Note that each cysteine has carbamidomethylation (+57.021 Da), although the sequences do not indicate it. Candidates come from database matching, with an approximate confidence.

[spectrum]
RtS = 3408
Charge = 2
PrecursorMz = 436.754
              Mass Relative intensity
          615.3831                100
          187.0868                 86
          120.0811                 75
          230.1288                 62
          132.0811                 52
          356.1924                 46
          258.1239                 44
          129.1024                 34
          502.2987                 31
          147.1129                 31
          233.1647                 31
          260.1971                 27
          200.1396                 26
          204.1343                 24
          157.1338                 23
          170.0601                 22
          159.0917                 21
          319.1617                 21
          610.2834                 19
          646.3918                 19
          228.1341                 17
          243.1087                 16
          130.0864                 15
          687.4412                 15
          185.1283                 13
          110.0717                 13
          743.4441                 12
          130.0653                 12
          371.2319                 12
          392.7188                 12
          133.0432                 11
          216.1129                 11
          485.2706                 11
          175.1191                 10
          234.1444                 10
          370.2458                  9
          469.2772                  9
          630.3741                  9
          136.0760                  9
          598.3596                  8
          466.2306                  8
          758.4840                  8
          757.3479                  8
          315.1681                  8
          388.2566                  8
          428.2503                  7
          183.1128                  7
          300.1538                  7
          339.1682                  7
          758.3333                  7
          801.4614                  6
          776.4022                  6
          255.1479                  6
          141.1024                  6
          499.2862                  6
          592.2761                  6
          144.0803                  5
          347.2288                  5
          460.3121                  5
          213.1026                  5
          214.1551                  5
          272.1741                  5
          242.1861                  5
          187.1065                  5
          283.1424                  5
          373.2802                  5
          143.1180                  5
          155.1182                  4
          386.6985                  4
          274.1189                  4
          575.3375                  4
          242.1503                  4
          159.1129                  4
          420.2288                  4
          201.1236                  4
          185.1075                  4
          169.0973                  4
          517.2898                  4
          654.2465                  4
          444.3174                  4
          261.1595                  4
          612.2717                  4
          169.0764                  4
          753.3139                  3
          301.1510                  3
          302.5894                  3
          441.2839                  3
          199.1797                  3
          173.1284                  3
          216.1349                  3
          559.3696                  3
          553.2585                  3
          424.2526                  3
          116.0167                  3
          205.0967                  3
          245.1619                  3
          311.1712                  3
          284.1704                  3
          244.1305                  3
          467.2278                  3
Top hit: AWLNQLK (confidence 99%)
Modifications: none; Calculated mass: 871.4916 Da; Matched intensity: 38%; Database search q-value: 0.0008; Species: Tenebrio molitor
Ions assigned:
y(1)-H2O: 129.10
y(1)-NH3: 130.09
y(1): 147.11
immonium W: 159.09
a(2): 230.13
y(2)-H2O: 242.19
b(2): 258.12
y(2): 260.20
int. LNQ: 356.19
y(3)-H2O: 370.25
y(3)-NH3: 371.23
y(3): 388.26
y(6)-NH3++: 392.72
int. LNQL: 469.28
y(4)-NH3: 485.27
y(4): 502.30
y(5)-NH3: 598.36
y(5): 615.38
y(6): 801.46

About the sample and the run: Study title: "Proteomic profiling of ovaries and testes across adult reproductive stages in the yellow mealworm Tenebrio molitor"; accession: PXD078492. Source organism: Tenebrio molitor. Gonad proteins digested to peptides; EASY-nLC 1200 with C18 trap and 15 cm analytical column, 120-min gradient, Q Exactive HF, data-dependent acquisition. Recorded for this sample: material: ovary; time: 1 days post-eclosion. The sample was digested using trypsin. Fragment spectra were generated by HCD and measured on Q Exactive HF.